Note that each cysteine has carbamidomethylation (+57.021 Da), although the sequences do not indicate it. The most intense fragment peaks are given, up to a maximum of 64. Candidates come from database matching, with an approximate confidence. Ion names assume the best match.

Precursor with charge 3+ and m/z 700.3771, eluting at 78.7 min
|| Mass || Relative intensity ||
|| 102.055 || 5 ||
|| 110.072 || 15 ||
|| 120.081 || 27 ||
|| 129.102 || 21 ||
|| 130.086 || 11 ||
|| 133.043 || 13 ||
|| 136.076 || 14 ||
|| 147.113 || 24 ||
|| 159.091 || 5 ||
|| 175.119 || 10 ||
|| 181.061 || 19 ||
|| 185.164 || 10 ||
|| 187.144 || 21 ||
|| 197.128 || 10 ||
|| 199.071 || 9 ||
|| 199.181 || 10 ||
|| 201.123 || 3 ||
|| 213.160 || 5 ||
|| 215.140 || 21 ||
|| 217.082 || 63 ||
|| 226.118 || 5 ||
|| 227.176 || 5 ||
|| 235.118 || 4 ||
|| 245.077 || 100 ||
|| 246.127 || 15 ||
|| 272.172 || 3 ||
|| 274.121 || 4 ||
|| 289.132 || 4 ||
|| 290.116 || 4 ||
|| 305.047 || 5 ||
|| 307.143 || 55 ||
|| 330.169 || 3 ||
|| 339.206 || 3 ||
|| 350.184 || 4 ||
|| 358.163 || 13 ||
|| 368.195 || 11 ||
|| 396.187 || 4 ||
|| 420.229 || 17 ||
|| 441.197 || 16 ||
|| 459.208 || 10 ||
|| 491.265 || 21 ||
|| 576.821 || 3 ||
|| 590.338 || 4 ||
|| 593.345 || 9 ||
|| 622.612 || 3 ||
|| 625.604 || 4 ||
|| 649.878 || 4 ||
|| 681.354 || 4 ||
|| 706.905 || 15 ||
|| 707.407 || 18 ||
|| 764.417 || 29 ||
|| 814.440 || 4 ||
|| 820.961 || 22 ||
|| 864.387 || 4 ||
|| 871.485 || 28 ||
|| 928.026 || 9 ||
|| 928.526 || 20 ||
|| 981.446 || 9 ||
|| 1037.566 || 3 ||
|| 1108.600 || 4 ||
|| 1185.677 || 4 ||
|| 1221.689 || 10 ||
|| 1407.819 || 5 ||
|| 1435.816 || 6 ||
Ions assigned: 147.113 is y(1) +K, 307.143 is y(2) +C, 420.229 is y(3) +L, 491.265 is y(4) +A, 590.338 is y(5) +V, 928.526 is y(8) +PQL, 1185.677 is y(10) +TR, 593.345 is y(10) 2+, 649.878 is y(11) 2+ +L, 706.905 is y(12) 2+ +N, 764.417 is y(13) 2+ +D, 820.961 is y(14) 2+ +L, 871.485 is y(15) 2+ +T, 928.026 is y(16) 2+ +L, 245.077 is b(2) +DE, 358.163 is b(3) +L, 459.208 is b(4) +T, 129.102 is y(1)-H2O, 130.086 is y(1)-NH3, 289.132 is y(2)-H2O, 290.116 is y(2)-NH3, 441.197 is b(4)-H2O, 217.082 is a(2), 330.169 is a(3), 185.164 is internal LV-CO, 187.144 is internal LT-CO, 197.128 is internal LT-H2O, 213.160 is internal LV, 215.140 is internal LT, 226.118 is internal PQ, 246.127 is internal LC-CO, 274.121 is internal LC, 102.055 is imm. E, 133.043 is imm. C(cam), 707.407 is y(12) 2+ isotope
What it could be: {"DELTLDNLTRPQLVALCK": "very strong, 99%"}
Molecular formula: C90H155N25O30S
Calculated mass: 2098.1092 Da
Error: +0.1 ppm
Explained intensity: 74%
Backbone bonds with an ion: 13 of 17
Stretches of unproven order: D1-E2, T9-R10, P11-L13

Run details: The sample comes from Homo sapiens. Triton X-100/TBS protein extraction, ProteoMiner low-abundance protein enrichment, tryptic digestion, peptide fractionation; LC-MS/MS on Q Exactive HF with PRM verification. The sample: material: kidney tissue; method: LC-MS/MS, Q Exactive HF. Note that fragmentation was by HCD.